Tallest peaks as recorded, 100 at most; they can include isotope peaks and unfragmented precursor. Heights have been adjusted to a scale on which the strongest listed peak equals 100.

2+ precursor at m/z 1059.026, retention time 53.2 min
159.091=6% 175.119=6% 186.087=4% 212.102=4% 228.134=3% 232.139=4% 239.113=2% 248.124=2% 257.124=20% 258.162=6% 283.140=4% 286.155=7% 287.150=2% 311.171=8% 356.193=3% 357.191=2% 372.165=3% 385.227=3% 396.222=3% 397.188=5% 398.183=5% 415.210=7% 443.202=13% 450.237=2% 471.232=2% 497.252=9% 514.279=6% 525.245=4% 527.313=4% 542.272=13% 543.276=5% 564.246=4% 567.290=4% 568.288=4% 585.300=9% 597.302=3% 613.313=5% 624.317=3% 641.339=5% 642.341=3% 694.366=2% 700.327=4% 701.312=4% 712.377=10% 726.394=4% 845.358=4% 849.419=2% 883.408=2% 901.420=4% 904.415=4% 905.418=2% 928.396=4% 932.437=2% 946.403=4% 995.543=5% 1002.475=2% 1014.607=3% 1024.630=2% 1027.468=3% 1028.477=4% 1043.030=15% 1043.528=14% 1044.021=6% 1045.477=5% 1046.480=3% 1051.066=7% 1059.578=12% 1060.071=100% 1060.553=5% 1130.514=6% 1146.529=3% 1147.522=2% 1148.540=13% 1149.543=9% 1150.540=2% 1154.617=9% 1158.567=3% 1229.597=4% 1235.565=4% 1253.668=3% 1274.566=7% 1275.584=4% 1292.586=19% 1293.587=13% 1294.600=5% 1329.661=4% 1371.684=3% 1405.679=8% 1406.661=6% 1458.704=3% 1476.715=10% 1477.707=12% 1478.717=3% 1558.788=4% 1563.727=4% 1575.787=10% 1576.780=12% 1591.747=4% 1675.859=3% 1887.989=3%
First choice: AGQWVVAIGSPFGFDHTVTQ - very strong, 99%
Bond coverage: 12 of 19
Precursor neutral mass: 2116.037 Da
Peptide ends: one end was not made by the enzyme
Residues whose order the peaks leave open: A1-Q3, P11-F12, G13-F14, H16-V18, T19-Q20
Ion assignments: {"248.124": "y2", "585.300": "y5", "700.327": "y6", "904.415": "y8", "1148.540": "y10", "1235.565": "y11", "1292.586": "y12", "1405.679": "y13", "1476.715": "y14", "1575.787": "y15", "257.124": "b3", "443.202": "b4", "542.272": "b5", "641.339": "b6", "712.377": "b7", "567.290": "y5-H2O", "1130.514": "y10-H2O", "1274.566": "y12-H2O", "1458.704": "y14-H2O", "239.113": "b3-H2O", "525.245": "b5-NH3", "624.317": "b6-NH3", "694.366": "b7-H2O", "415.210": "a4", "514.279": "a5", "372.165": "GQW internal", "471.232": "GQWV internal", "564.246": "PFGFD internal", "159.091": "imm(W)", "543.276": "b5 isotope", "642.341": "b6 isotope", "905.418": "y8 isotope", "1149.543": "y10 isotope", "1150.540": "y10 2nd isotope", "1293.587": "y12 isotope", "1294.600": "y12 2nd isotope", "1477.707": "y14 isotope", "1478.717": "y14 2nd isotope", "1576.780": "y15 isotope"}

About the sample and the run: Digestion was done with trypsin. Recorded on Q Exactive.